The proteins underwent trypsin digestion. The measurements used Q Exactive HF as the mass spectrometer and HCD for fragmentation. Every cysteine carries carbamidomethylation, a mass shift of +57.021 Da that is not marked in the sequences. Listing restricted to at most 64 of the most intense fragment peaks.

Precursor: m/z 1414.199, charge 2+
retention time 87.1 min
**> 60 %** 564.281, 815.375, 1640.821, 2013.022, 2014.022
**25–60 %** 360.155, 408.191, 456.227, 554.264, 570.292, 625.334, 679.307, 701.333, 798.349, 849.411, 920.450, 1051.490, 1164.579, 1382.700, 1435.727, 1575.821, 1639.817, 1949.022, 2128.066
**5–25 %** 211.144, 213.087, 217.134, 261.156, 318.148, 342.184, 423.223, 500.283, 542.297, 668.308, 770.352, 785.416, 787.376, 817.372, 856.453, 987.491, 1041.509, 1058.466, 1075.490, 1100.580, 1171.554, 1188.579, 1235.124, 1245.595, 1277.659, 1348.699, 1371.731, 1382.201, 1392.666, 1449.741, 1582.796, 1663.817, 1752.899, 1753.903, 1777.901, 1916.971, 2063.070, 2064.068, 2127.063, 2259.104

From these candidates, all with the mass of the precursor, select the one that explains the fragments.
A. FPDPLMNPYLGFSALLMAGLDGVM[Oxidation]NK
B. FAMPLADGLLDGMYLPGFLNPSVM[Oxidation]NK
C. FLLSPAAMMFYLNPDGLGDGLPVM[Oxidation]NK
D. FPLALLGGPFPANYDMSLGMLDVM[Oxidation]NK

A, which is FPDPLMNPYLGFSALLMAGLDGVM[Oxidation]NK. Count the b and y ions that match: 25 for A, 3 for B, 2 for C and 3 for D.

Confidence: 99%
Fragment annotation:
211.144 int. PL
213.087 int. PD
217.134 a2
261.156 y2
342.184 int. PLM
360.155 b3
408.191 y3
423.223 int. PDPL
456.227 int. PLMN
500.283 y5-CH4SO
542.297 a5
554.264 int. PDPLM
564.281 y5
570.292 b5
668.308 int. PDPLMN
679.307 y6
701.333 b6
785.416 y8-CH4SO
787.376 a7
798.349 b7-NH3
815.375 b7
849.411 y8
856.453 y9-CH4SO
920.450 y9
987.491 y10-CH4SO
1051.490 y10
1058.466 b9-NH3
1075.490 b9
1100.580 y11-CH4SO
1164.579 y11
1171.554 b10-NH3
1188.579 b10
1245.595 b11
1277.659 y12
1348.699 y13
1371.731 y14-CH4SO
1382.201 precursor-CH4SO++
1392.666 b12
1435.727 y14
1575.821 y16-CH4SO
1582.796 y15
1639.817 y16
1640.821 y16 isotope
1663.817 b15
1752.899 y17
1753.903 y17 isotope
1949.022 y19-CH4SO
2013.022 y19
2014.022 y19 isotope
2063.070 y20-CH4SO
2064.068 y20-CH4SO isotope
2127.063 y20
2128.066 y20 isotope